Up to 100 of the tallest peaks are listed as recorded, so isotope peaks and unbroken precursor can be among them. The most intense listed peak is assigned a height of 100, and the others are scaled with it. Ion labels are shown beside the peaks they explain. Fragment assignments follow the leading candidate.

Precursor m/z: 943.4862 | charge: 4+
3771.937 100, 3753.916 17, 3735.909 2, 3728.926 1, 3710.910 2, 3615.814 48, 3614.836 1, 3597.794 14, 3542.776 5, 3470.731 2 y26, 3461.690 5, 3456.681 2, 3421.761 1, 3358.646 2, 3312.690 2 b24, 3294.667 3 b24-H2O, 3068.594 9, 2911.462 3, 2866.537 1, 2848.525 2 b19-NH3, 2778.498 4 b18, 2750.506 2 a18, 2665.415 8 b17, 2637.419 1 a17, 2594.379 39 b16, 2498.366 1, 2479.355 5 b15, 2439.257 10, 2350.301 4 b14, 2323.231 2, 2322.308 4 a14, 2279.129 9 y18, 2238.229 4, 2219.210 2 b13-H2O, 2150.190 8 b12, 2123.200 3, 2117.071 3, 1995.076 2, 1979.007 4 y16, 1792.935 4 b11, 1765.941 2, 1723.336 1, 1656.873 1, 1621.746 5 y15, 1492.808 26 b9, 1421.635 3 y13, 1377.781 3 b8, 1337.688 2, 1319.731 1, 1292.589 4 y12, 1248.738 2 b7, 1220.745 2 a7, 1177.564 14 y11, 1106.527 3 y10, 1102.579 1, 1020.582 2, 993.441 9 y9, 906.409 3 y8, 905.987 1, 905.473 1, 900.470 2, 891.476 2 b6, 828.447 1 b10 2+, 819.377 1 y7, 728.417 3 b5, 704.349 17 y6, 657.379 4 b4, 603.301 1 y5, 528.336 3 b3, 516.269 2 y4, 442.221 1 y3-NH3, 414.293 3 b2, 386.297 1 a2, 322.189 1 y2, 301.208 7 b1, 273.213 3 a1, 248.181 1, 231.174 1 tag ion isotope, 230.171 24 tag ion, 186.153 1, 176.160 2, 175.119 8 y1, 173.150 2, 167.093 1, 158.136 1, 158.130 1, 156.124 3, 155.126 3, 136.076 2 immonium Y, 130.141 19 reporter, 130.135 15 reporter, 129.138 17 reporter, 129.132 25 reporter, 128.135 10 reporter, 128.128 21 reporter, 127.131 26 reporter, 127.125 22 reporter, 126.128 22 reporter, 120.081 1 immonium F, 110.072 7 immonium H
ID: (tmt)-AINEAYK(tmt)EDYHK(tmt)SLEDALSSDTSGHFR
P(correct): 99%
Chemical formula: C157[13C]12H259N40[15N]3O54 | Calculated mass: 3769.9156 Da | Mass error: +0.0 ppm | Explained intensity: 63% | Cleavages seen: 25 of 26 | Taxon: Homo sapiens | Stretches of unproven order: S13-L14

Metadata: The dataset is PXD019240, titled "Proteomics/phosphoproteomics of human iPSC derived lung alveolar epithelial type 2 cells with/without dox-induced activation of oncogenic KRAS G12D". This one is from Homo sapiens. Sample conditions: strain: iPSC line with NKX2-1 GFP and SFTPC tdTomato reporters; material: iPSC-derived alveolar epithelial type 2 cells; genotype: doxycycline-inducible KRAS G12D in AAVS1; extract: whole proteome; tmt mix: doxycycline vs vehicle. The peptides result from digestion with trypsin. Acquired on Q Exactive HF-X. Multiply charged fragments may be listed at their singly charged m/z, since the data were charge-deconvoluted.